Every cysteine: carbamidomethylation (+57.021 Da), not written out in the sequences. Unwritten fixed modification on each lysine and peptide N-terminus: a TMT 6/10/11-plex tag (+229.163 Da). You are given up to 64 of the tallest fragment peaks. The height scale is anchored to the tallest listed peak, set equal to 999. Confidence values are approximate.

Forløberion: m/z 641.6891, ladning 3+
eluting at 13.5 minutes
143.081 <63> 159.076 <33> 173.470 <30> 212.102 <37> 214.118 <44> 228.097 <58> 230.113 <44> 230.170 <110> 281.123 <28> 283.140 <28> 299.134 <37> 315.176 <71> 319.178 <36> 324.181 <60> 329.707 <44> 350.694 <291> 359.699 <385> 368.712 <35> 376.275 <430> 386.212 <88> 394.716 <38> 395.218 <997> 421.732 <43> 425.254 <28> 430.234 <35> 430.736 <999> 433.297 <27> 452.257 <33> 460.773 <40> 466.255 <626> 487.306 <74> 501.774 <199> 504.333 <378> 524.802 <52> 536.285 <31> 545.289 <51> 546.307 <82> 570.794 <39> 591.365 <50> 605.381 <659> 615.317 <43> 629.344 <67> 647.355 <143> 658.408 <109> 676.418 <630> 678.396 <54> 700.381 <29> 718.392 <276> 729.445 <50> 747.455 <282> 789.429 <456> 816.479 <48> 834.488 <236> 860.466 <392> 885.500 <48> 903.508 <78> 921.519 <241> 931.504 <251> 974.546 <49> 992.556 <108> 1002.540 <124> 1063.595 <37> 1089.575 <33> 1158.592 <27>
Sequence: STQTAAAAASSAATQK - 99%
Mods: only the fixed ones | Calculated mass: 1922.0475 Da | Intensity explained: 56% | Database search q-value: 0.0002 | From protein: Cytochrome oxidase c assembly-domain-containing protein (CTHT_0044980, G0S990) | Protein positions: 214-229 | Taxon: Chaetomium thermophilum | Order not shown by the fragments: S1-Q3
Identified fragments:
  376.275 y1
  504.333 y2
  605.381 y3
  676.418 y4
  747.455 y5
  834.488 y6
  921.519 y7
  992.556 y8
  1063.595 y9
  546.307 b3
  647.355 b4
  718.392 b5
  789.429 b6
  860.466 b7
  931.504 b8
  1002.540 b9
  1089.575 b10
  487.306 y2-NH3
  658.408 y4-H2O
  329.707 y4-H2O++
  729.445 y5-H2O
  816.479 y6-H2O
  903.508 y7-H2O
  452.257 y7-H2O++
  974.546 y8-H2O
  629.344 b4-H2O
  700.381 b5-H2O
  1158.592 b11-H2O
  143.081 int AA
  159.076 int AS
  212.102 int TQ-H2O
  214.118 int AAA
  230.113 int TQ
  230.170 whole tag

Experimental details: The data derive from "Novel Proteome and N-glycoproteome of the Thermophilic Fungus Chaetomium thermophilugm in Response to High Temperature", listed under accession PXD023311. Sample from Thermochaetoides thermophila. Recorded for this sample: strain: CGMCC 3.17990; material: mycelium; medium: CCM medium; time: 3 days growth; temperature: 30, 50 and 55 °C mixed in one TMT set; fraction: 9. Enzyme: trypsin. Fragmentation by HCD; spectra measured on Q Exactive Plus.